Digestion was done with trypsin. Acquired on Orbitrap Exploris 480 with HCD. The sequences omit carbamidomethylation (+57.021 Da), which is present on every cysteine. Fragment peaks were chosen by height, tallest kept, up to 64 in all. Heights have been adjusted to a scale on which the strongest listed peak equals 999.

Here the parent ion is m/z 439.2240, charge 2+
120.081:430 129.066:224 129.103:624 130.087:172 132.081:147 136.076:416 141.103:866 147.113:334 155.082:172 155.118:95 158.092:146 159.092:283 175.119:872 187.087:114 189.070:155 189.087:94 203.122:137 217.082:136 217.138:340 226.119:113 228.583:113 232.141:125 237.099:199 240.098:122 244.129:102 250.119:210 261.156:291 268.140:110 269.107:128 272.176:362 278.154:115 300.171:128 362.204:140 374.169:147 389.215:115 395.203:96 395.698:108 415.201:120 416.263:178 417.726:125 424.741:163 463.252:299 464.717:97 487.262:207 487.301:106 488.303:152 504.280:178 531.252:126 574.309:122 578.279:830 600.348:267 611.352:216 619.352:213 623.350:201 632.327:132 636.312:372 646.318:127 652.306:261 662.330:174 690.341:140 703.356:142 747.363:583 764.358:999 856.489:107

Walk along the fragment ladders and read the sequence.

A neutral mass of 876.433 Da follows from the precursor at m/z 439.2240 with charge 2+.

y ions in order from the C-terminus, measured from water plus a proton (19.018):
y1 147.113: +128.095 = K
y2 261.156: +114.043 = N
y3 362.204: +101.048 = T
y4 463.252: +101.048 = T
y5 578.279: +115.027 = D
y6 764.358: +186.079 = W
From: last y ion; to: whole peptide (MH+); difference: 113.08 = L/I

b fragments, read from the N-terminus, starting with one proton (1.007):
b2 300.171: +299.164 = a gap, perhaps L/I + W
b3 415.201: +115.030 = D

The peptide that matches is IWDTTNK, with a calculated mass of 876.434 Da. Telling L from I takes more than these masses.

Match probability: 99%
Ion assignments:
* 129.103 = y1-H2O
* 130.087 = y1-NH3
* 147.113 = y1
* 159.092 = Imm-W
* 244.129 = y2-NH3
* 261.156 = y2
* 272.176 = a2
* 300.171 = b2
* 362.204 = y3
* 374.169 = y6-NH3(2+)
* 415.201 = b3
* 463.252 = y4
* 578.279 = y5
* 764.358 = y6